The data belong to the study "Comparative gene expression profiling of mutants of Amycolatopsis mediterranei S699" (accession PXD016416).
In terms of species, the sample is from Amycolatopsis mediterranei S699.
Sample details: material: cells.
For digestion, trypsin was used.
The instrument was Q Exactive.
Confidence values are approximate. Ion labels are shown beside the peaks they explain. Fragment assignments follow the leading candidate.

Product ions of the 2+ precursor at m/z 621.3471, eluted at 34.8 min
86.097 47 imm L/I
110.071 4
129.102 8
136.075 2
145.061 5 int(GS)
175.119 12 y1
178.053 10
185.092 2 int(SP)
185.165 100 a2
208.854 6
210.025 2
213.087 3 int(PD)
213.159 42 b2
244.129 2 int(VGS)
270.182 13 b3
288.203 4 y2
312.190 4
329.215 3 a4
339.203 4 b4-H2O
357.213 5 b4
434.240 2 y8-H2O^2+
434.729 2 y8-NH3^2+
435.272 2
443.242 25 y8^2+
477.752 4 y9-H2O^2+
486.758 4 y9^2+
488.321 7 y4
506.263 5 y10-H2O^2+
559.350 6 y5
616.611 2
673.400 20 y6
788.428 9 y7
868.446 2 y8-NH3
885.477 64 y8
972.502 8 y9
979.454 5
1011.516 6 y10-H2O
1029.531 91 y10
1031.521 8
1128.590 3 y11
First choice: LVGSPDNATVLR
Confidence: very strong
Chemical formula: C53H92N16O18 | Theoretical neutral mass: 1240.6776 Da | Precursor mass error: +1.7 ppm | Explained intensity: 90% | Protein's organism: Amycolatopsis mediterranei